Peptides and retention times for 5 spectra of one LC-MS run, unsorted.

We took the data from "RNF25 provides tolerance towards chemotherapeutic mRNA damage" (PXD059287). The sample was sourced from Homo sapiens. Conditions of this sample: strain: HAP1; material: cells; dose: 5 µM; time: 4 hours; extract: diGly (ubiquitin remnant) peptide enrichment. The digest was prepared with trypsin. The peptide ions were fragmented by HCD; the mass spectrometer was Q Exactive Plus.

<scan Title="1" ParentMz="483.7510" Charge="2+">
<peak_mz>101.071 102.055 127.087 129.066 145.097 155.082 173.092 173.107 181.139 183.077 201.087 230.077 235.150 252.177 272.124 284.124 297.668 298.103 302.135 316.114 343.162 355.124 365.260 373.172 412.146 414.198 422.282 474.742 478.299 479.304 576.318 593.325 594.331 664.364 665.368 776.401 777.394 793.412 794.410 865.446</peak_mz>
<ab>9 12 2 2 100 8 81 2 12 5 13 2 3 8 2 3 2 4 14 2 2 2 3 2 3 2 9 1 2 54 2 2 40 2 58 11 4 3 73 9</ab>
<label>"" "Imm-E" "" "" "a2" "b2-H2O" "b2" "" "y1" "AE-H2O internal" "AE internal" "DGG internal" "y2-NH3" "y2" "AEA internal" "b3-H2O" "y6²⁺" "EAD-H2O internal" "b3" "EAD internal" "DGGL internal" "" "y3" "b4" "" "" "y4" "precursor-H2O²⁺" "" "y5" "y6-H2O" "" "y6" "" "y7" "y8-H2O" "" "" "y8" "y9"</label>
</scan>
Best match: TAEADGGLAR[+6.0201]
Posterior probability: 0.99
Recorded at 20.8 min

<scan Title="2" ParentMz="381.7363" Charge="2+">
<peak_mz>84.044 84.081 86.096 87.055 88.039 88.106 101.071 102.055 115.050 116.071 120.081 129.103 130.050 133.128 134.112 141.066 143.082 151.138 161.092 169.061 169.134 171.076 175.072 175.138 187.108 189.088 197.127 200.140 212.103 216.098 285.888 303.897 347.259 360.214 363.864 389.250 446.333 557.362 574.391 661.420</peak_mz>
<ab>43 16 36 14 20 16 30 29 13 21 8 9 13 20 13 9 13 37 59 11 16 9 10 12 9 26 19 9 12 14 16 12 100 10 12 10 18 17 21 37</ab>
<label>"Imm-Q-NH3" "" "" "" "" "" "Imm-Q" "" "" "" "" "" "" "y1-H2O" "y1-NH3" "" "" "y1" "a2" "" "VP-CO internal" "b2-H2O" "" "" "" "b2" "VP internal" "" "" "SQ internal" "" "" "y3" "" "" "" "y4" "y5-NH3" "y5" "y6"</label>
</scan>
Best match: TSQVPVK[+4.0251]
Posterior probability: 0.99
Recorded at 19.2 min

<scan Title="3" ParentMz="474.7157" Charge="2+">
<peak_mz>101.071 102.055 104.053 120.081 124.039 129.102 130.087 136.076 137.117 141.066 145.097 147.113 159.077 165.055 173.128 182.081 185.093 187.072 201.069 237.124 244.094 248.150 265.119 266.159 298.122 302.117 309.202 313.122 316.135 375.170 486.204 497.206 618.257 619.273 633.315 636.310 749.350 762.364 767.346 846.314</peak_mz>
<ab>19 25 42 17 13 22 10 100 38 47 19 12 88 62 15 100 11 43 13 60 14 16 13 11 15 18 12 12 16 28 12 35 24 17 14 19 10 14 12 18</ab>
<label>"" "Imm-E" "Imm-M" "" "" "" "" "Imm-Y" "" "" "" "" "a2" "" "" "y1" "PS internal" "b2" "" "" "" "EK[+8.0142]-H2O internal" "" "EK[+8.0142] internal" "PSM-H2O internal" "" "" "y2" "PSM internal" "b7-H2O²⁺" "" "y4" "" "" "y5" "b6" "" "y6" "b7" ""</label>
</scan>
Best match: GEEK[+8.0142]PSMY
Posterior probability: 0.99
Recorded at 26.1 min

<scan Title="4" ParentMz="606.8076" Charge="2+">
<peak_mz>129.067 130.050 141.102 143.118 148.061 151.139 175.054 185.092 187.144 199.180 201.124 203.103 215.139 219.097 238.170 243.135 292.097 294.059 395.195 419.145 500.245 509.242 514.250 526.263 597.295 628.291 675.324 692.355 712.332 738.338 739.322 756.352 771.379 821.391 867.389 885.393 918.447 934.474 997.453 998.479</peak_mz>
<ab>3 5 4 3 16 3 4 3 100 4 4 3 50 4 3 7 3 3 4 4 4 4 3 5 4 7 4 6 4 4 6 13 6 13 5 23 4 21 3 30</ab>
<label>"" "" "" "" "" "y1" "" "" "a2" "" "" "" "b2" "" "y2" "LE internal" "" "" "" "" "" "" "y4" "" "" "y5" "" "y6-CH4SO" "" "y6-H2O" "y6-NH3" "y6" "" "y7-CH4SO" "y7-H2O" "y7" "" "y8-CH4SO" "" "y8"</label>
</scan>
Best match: TLLEQNM[+15.9949]ESK[+4.0251]
Posterior probability: 0.99
Recorded at 27.0 min

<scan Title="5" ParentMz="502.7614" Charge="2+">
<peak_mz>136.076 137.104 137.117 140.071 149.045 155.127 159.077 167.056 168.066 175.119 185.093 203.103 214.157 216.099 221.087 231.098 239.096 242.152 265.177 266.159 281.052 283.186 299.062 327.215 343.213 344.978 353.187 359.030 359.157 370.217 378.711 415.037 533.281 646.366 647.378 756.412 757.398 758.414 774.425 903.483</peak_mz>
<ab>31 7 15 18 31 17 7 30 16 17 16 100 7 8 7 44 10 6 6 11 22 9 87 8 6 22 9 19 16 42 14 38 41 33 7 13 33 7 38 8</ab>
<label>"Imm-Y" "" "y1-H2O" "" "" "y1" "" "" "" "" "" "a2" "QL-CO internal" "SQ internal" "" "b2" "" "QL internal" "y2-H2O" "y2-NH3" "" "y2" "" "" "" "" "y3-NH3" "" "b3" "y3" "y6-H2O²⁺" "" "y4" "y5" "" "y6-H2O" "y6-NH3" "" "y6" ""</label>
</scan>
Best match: TEQLYSQK[+8.0142]
Posterior probability: 0.99
Recorded at 22.9 min